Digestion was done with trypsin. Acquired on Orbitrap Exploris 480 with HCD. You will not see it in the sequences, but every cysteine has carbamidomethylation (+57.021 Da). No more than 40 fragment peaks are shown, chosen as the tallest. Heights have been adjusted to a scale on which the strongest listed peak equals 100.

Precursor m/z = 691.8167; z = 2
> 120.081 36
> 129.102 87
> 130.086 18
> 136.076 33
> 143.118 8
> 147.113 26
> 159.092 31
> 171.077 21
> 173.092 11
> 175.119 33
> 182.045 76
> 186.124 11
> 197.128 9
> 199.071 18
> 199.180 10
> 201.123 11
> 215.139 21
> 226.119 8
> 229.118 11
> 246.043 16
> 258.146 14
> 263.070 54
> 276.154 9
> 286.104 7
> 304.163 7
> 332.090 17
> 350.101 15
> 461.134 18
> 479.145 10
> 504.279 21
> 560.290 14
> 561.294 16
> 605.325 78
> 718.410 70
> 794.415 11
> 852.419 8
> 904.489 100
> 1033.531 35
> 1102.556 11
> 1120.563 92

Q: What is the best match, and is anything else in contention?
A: DM[Oxidation]SEWITSLER [95%]

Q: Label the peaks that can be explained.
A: {"159.092": "imm(W)", "175.119": "y1", "197.128": "int(IT-18)", "199.071": "b2-64", "201.123": "int(SL)", "215.139": "int(IT)", "263.070": "b2", "286.104": "b3-64", "304.163": "y2", "332.090": "b3-18", "350.101": "b3", "461.134": "b4-18", "479.145": "b4", "504.279": "y4", "605.325": "y5", "718.410": "y6", "904.489": "y7", "1033.531": "y8", "1102.556": "y9-18", "1120.563": "y9"}

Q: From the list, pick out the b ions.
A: b2, b3 and b4.

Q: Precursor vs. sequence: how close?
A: Calculation gives m/z 691.8165, hence an error of +0.3 ppm.